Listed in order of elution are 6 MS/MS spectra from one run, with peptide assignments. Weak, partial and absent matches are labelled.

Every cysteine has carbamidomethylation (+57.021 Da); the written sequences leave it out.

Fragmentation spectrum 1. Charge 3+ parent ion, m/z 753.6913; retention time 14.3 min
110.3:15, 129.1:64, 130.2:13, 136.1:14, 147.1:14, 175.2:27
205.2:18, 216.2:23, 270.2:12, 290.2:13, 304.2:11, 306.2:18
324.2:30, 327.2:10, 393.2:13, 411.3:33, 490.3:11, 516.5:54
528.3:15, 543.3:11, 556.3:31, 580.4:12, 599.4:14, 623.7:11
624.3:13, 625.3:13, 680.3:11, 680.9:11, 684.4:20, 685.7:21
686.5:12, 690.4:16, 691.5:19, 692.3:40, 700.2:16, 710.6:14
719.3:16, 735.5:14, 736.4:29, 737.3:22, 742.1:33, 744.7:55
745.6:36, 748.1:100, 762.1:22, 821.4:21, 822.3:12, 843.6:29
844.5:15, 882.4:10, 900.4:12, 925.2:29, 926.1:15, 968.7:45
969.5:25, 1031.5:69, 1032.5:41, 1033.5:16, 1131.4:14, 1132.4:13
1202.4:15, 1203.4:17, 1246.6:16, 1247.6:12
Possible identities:
- EGHSYYYISKPIHQHEDR (prob. 0.99)
Assigned peaks: imm(H) (110.3), imm(Y) (136.1), y1 (175.2), y2 (290.2), b3-H2O (306.2), b3 (324.2), b4-H2O (393.2), b4 or y6(2+) (411.3), y8(2+) (516.5), y4 (556.3), y9(2+) (580.4), y11(2+) (680.3), y5 (684.4), b6-H2O (719.3), precursor-H2O(3+) (748.1), y12(2+) (762.1), y6 (821.4), y6 13C (822.3), y13(2+) or b14-H2O(2+) (843.6), b7-H2O (882.4), b7 (900.4), y14(2+) (925.2), y15(2+) (968.7), y8 (1031.5), y8 13C (1032.5), y10 (1246.6), y10 13C (1247.6)

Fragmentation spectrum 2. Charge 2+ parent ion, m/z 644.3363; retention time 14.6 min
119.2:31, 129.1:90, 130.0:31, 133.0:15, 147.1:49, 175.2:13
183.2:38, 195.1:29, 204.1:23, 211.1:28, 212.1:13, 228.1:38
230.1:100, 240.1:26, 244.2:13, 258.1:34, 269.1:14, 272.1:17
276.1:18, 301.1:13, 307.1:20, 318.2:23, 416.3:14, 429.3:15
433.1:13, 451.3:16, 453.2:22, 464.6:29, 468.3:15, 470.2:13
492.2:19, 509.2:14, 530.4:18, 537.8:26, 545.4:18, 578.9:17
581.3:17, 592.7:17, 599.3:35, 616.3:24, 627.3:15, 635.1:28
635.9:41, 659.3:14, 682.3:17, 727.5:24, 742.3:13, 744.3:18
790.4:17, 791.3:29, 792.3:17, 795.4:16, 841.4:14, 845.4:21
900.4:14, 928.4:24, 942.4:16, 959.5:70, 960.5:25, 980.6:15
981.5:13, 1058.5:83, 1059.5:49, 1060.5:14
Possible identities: no reliable match

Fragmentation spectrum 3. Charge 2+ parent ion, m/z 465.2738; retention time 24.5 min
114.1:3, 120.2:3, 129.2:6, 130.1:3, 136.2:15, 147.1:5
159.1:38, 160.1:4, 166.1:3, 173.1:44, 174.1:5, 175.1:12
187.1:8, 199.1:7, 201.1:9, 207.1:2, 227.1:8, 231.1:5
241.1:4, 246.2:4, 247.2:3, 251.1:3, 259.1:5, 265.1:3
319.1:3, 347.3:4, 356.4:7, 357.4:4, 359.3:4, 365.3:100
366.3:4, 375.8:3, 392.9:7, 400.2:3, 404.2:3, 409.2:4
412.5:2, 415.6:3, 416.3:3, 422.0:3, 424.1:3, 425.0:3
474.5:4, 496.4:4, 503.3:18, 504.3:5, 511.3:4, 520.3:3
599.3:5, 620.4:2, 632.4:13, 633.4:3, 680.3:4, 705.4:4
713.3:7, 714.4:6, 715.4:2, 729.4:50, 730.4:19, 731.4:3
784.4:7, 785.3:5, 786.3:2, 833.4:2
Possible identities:
- VVVESIGAR (prob. 0.90)
Assigned peaks: y1 (175.1), b2 (199.1), y2 (246.2), b4-H2O (409.2), y4 (416.3), b5-H2O (496.4), y5 (503.3), y5 13C (504.3), y6 (632.4), y6 13C (633.4), y7-H2O (713.3)

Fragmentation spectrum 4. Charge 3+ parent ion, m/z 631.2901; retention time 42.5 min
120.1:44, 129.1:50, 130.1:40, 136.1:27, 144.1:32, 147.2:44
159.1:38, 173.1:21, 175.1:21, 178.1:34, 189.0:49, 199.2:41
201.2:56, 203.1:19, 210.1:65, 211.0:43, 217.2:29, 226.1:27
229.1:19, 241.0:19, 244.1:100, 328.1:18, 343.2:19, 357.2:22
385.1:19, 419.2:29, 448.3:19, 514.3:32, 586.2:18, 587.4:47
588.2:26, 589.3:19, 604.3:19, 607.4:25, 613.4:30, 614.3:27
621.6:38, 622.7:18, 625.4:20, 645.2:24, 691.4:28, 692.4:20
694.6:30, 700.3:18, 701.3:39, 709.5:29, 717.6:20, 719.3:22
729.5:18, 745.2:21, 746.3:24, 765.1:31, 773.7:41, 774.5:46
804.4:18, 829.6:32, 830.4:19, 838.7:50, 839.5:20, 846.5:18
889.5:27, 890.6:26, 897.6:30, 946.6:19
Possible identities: no peptide assigned

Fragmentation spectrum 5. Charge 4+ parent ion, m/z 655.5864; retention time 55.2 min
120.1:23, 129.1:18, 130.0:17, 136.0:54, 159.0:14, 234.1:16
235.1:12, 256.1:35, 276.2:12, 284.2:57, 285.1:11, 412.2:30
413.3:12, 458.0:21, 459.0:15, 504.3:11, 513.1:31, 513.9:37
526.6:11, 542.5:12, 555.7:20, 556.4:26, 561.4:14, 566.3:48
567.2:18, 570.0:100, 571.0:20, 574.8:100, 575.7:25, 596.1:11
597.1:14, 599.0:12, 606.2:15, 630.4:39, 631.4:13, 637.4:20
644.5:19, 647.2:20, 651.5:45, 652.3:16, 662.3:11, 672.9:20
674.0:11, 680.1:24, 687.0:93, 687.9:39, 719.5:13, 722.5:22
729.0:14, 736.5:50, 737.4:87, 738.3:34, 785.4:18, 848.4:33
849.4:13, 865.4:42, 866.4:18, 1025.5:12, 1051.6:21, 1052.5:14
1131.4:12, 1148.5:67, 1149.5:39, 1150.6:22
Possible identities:
- RKAFCSFQIYAVPWQGTMTLSK (prob. 0.99)
Assigned peaks: imm(F) (120.1), a1 or y1-H2O (129.1), imm(Y) (136.0), imm(W) (159.0), y2 (234.1), b8(2+) (513.1), b9(2+) (570.0), y10(2+) (574.8), y6-H2O (662.3), y6 (680.1), b11(2+) (687.0), b12(2+) (736.5), y7 (737.4), y7 13C (738.3), y8 (865.4), y8 13C (866.4), b8 (1025.5), y9 (1051.6), y9 13C (1052.5), y10-NH3 (1131.4), y10 (1148.5), y10 13C (1149.5)

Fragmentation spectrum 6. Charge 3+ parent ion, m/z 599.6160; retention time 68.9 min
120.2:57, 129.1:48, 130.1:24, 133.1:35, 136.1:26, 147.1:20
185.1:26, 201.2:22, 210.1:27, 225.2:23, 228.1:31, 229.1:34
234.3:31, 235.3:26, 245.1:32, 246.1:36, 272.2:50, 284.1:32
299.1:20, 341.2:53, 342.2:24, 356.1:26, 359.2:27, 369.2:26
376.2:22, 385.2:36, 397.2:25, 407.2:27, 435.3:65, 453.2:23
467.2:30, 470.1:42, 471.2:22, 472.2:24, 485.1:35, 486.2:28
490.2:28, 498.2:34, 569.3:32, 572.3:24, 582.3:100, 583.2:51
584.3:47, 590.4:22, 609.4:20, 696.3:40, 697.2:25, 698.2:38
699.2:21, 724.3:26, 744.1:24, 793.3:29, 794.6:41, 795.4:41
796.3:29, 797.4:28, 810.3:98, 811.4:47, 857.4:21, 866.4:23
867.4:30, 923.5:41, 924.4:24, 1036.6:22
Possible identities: no peptide assigned

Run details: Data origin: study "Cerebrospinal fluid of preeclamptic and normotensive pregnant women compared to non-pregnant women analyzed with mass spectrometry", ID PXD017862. Sample origin: Homo sapiens. Proteins were cut into peptides with trypsin. Instrument | Orbitrap Fusion Lumos. Expect fragment mass errors of up to 0.5 m/z.